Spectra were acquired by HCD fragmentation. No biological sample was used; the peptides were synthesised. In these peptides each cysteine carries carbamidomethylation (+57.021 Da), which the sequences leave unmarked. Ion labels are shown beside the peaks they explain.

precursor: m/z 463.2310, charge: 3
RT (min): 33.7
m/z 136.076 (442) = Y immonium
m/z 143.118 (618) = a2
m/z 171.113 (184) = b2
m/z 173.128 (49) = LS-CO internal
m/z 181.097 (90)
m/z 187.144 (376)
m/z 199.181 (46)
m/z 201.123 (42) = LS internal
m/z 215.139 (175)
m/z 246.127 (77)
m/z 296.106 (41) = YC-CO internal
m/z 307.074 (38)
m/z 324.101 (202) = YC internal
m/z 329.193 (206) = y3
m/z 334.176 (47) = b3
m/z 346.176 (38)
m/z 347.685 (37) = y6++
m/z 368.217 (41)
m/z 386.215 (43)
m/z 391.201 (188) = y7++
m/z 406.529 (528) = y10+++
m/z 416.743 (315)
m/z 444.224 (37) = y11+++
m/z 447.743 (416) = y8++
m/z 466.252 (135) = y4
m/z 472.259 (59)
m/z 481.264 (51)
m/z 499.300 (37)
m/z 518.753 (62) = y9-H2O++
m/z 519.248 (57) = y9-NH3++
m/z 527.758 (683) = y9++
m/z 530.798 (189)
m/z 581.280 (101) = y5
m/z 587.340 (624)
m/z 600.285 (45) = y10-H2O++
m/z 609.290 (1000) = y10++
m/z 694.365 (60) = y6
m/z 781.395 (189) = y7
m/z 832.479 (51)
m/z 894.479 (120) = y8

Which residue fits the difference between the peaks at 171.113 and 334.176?
The distance between the peaks is 163.063, which fits the residue mass of tyrosine (Y), 163.063.

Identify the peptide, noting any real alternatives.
{"GLYCLSLDHPGR": "99%"}